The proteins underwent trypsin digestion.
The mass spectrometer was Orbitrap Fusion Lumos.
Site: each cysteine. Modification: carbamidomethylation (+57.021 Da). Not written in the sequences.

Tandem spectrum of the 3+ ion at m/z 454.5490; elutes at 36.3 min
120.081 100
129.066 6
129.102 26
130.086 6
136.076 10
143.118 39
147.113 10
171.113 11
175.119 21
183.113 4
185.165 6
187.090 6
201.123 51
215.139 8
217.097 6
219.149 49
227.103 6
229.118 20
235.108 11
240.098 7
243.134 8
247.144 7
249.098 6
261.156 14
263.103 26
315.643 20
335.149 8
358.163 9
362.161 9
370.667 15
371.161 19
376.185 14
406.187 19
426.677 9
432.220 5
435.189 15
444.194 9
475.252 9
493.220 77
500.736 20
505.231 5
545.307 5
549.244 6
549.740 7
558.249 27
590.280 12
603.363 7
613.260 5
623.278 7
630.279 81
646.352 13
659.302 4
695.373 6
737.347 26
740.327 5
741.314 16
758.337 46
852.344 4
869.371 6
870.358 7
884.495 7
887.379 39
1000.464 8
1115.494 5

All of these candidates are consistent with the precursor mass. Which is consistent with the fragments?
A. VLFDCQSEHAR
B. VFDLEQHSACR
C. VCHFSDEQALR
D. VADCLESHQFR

(B)

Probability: 0.99
Ions assigned:
ion	m/z
immonium F	120.08
y1	175.12
DL-CO internal	201.12
LE-CO internal	215.14
a2	219.15
DL internal	229.12
FD-CO internal	235.11
LE internal	243.13
b2	247.14
FD internal	263.10
y5(2+)	315.64
y2	335.15
DLE internal	358.16
y6-H2O(2+)	370.67
y6-NH3(2+)	371.16
FDL internal	376.19
y3	406.19
y7-H2O(2+)	435.19
y7(2+)	444.19
b4	475.25
y4	493.22
y8(2+)	500.74
FDLE internal	505.23
y9-H2O(2+)	549.24
y9-NH3(2+)	549.74
y9(2+)	558.25
y5	630.28
y6-H2O	740.33
y6-NH3	741.31
y6	758.34
y7-H2O	869.37
y7-NH3	870.36
y7	887.38
y8	1000.46
y9	1115.49